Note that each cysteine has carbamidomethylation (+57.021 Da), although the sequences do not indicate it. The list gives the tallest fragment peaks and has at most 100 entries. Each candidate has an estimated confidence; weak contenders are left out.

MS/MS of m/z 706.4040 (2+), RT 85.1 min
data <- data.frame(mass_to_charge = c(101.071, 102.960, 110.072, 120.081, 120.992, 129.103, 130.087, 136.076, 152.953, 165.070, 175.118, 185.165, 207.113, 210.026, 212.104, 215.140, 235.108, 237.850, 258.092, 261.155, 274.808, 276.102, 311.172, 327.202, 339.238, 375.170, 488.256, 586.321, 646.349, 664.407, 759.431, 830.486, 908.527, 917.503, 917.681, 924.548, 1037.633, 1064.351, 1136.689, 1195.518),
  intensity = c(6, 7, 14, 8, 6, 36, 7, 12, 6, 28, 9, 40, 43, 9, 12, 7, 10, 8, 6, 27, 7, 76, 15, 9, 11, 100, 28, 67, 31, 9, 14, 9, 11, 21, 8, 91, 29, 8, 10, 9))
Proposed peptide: M[+15.9949]QVIPLKPLDNK - 90%
Formula: C63H110N16O18S; Calculated monoisotopic mass: 1410.7905 Da; Precursor error: +2.1 ppm; Intensity explained: 60%; Bond coverage: 5 of 11; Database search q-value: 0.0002; Stretches of unproven order: M1-Q2, P5-K7, P8-D10, N11-K12
Peak labels:
375.170 b3
924.548 y8
276.102 b2
586.321 y5
129.103 y1-H2O
1037.633 y9
488.256 b4
261.155 y2
311.172 b3-CH4SO
212.104 b2-CH4SO
339.238 int(PLK)
1136.689 y10
130.087 y1-NH3
258.092 b2-H2O
101.071 Imm-Q

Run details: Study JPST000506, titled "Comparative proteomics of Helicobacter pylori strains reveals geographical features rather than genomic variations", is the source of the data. The study profiles the whole proteomes of 7 Helicobacter pylori strains by LC-MS/MS. It searches the data against a non-redundant tryptic peptide database built from 52 sequenced H. pylori genomes, so that strains without a sequenced genome can also be analysed. Strains are clustered by proteome profile and compared with genome-based clustering, and phosphorylation sites are identified. Sample conditions: organism: Helicobacter pylori. For digestion, trypsin was used.